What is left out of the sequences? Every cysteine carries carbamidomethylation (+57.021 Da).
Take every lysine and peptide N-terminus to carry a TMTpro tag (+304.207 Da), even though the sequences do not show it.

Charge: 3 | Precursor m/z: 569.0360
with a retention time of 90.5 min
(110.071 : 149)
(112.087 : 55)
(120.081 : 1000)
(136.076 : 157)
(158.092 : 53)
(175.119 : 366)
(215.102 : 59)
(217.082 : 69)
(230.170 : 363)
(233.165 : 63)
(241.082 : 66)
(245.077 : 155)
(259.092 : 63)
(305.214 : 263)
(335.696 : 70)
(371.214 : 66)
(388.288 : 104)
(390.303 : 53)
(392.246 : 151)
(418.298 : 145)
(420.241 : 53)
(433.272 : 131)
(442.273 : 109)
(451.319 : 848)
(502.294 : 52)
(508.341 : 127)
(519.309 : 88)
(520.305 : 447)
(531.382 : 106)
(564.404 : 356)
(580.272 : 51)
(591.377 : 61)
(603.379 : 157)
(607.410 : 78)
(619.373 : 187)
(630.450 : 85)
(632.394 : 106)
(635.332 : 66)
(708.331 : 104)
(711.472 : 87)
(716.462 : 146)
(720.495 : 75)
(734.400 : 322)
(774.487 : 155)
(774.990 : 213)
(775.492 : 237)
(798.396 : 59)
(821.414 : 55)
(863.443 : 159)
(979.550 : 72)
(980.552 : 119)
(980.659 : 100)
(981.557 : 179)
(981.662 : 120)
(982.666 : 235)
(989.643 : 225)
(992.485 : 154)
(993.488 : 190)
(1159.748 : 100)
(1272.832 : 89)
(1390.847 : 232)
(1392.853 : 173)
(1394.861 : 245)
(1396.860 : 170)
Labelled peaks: 175.12 y1, 989.64 y6, 1159.75 y8, 1272.83 y9, 433.27 b1, 603.38 b3, 716.46 b4, 158.09 y1-NH3, 112.09 immonium R-NH3, 305.21 cleaved tag
Interpretation: QLGLPTALKR
Confidence: fairly confident, 90%
Also possible: none in contention
Modifications: only the fixed ones; Calculated mass: 1704.0907 Da; Precursor mass error: -2.7 ppm; Explained intensity: 15%; Backbone bonds with an ion: 5 of 9; Precursor neutral mass: 1704.086 Da; Residues whose order the peaks leave open: P5-K9

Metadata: The biological source of the sample is Homo sapiens. Digestion enzyme: trypsin. Acquired on Orbitrap Exploris 480 with HCD.